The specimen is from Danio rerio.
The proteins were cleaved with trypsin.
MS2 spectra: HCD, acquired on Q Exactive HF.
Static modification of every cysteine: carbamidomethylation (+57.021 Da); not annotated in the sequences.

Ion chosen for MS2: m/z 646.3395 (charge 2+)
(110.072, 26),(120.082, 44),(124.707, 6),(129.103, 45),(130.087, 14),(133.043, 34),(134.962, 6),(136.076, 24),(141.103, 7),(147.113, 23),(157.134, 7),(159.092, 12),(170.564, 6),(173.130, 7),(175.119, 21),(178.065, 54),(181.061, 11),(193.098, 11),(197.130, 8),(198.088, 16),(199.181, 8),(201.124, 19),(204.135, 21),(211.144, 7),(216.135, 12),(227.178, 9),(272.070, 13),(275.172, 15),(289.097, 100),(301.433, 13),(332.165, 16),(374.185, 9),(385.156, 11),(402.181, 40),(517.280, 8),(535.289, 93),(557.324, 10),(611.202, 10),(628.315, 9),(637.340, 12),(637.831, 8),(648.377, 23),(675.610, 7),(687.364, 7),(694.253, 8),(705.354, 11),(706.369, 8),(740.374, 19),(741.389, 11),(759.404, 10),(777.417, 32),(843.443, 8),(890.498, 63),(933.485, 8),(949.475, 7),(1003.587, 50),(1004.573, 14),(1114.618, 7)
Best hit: CQILELPYAGK, 99%
Monoisotopic mass: 1290.6642 Da; Precursor mass error: +0.2 ppm; Source protein: Serpin B6 (serpinb1l3, Q7T309); Protein positions: 215-225; Termini: one end was not made by the enzyme; Residues whose order the peaks leave open: C1-Q2, P7-Y8
Annotated peaks: b2 289.097; y5 535.289; y8 890.498; y9 1003.587; y1-H2O 129.103; b3 402.181; a1 133.043; y7 777.417; imm Y 136.076; y1 147.113; y6 648.377; y2 204.135; b6-NH3 740.374; y3 275.172; y1-NH3 130.087; b2-NH3 272.070; precursor-H2O(2+) 637.340; b3-NH3 385.156; y7-H2O 759.404; y10-H2O(2+) 557.324; a3 374.185; IL internal 227.178; precursor-NH3(2+) 637.831; IL-CO internal 199.181; LP internal 211.144; y10-NH3 1114.618